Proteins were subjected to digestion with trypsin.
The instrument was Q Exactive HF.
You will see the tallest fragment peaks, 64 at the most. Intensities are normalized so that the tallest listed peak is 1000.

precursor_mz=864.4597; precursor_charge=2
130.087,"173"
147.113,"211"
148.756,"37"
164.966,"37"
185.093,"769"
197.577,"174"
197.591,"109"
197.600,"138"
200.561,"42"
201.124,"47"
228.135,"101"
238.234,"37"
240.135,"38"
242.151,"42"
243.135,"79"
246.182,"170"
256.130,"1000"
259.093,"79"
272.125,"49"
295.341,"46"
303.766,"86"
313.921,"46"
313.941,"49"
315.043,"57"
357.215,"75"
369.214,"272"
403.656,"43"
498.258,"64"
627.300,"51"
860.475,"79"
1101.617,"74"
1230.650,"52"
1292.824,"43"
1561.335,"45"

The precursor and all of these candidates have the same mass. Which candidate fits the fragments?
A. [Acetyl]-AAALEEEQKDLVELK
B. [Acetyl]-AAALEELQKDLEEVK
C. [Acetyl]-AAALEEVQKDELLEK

Best fit: B

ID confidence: 99%
Fragment matches:
147.113	y1+
246.182	y2+
860.475	y7+
1101.617	y9+
1230.650	y10+
185.093	b2+
256.130	b3+
369.214	b4+
498.258	b5+
627.300	b6+
130.087	y1-NH3+
357.215	y3-H2O+
228.135	a3+
242.151	int. LQ
243.135	int. LE
259.093	int. EE